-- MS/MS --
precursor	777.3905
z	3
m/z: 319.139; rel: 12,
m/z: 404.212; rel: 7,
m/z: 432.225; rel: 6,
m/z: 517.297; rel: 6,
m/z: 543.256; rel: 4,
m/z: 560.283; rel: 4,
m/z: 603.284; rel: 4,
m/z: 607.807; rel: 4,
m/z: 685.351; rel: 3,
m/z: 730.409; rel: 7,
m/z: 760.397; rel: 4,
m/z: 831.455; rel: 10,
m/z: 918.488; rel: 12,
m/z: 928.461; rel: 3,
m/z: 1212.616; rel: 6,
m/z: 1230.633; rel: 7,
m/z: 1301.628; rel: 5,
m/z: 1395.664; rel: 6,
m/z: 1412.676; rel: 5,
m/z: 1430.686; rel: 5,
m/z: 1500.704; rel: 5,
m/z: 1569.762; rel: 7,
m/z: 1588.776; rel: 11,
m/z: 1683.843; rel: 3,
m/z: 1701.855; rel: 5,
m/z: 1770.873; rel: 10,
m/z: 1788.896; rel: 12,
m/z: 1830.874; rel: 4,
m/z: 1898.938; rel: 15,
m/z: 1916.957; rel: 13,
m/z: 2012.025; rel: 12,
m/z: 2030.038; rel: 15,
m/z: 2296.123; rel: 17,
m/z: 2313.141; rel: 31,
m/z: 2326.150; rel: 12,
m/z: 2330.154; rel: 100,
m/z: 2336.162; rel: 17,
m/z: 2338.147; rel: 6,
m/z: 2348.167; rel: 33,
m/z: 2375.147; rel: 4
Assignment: NGFIQS[-18.0106]LKDDPSQSTNVLGEAK [45%]; or NGFIQSLKD[-18.0106]DPSQSTNVLGEAK [15%]; or NGFIQSLKDD[-18.0106]PSQSTNVLGEAK [15%]; or NGFIQSLKDDPS[-18.0106]QSTNVLGEAK [10%]
These differ only in where the modification sits.
Neutral mass: 2329.150 Da
Peak assignments (best match): 404.212 = y4, 517.297 = y5, 730.409 = y7, 831.455 = y8, 918.488 = y9, 1230.633 = y12, 1588.776 = y15, 1701.855 = y16, 1770.873 = y17, 1898.938 = y18, 2012.025 = y19, 319.139 = b3, 432.225 = b4, 560.283 = b5, 1412.676 = b13, 1212.616 = y12-H2O, 1683.843 = y16-H2O, 543.256 = b5-NH3, 1395.664 = b13-NH3, 2330.154 = prec

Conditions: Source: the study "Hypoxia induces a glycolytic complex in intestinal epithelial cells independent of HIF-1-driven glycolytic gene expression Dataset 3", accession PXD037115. Organism of origin: Homo sapiens. The sample: strain: Caco-2; material: cells. Protease used: trypsin. Spectrometer: Q Exactive. Multiply charged fragments may be listed at their singly charged m/z, since the data were charge-deconvoluted.